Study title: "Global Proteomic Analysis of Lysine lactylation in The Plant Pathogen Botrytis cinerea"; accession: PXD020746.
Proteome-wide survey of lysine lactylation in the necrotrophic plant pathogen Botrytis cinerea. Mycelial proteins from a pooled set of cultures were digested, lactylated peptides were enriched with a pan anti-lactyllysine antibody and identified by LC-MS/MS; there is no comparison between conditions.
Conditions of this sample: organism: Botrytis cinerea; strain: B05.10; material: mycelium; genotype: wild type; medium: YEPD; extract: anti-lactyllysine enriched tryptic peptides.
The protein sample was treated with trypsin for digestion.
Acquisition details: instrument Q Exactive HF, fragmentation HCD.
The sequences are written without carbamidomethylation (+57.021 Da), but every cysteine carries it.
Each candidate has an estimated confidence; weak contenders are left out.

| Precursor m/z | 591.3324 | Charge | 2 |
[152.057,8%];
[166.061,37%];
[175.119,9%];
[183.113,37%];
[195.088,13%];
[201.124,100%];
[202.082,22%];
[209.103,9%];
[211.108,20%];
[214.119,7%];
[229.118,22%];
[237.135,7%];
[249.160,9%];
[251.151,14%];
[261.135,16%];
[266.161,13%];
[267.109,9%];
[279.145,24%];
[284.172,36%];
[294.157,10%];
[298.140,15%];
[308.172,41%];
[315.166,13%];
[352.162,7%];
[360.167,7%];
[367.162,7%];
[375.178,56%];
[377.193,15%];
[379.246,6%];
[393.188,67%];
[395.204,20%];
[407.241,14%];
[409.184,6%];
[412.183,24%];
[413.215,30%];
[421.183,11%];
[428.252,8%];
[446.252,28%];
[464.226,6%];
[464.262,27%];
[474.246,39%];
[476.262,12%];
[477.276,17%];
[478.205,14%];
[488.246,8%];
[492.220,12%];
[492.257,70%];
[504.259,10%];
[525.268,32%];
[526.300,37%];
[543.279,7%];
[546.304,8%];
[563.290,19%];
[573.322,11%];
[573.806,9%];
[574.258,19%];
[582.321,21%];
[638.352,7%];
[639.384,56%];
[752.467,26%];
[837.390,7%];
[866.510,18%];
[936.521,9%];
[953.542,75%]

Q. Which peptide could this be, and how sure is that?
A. EVSNLLIEHK, 99%

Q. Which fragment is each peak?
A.
201.124	a2
202.082	internal SN
211.108	b2-H2O
229.118	b2
266.161	y2-H2O
267.109	internal EH
284.172	y2
298.140	b3-H2O
315.166	internal SNL
395.204	y3-H2O
412.183	b4-H2O
413.215	y3
428.252	internal SNLL
477.276	y8++
525.268	b5-H2O
526.300	y4
543.279	b5
582.321	precursor-H2O++
638.352	b6-H2O
639.384	y5
752.467	y6
866.510	y7
936.521	y8-NH3
953.542	y8

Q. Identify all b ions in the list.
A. b2 and b5.

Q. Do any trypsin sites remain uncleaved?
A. Zero missed sites.

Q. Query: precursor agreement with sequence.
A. By calculation the m/z is 591.3299, which means an error of +4.3 ppm.